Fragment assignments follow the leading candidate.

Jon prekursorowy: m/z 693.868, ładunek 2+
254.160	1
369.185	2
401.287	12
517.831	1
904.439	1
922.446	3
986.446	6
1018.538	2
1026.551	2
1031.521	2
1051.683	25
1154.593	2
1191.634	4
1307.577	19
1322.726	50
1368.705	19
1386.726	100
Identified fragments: 401.287 y3+ +IRL; 1018.538 y8+; 254.160 b2+ +RP; 369.185 b3+ +D; 986.446 b8+; 922.446 b8-CH4SO+; 1191.634 b10-CH4SO+; 1386.726 precursor+
Likeliest peptide: RPDQARM(+15.99)DIRL - 90%
Theoretical neutral mass: 1385.7198 Da | Intensity explained: 52% | Bond coverage: 3 of 10 | Protein: Cannabinoid receptor 1 (CNR1, P21554) | Residues: 331-341 | Taxon: Homo sapiens | Residues whose order the peaks leave open: R1-P2, Q4-D8, I9-L11

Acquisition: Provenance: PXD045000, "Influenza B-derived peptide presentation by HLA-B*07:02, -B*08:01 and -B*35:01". Sample species: Homo sapiens. Enzyme field: none; sample not digested. Spectrometer: Q Exactive.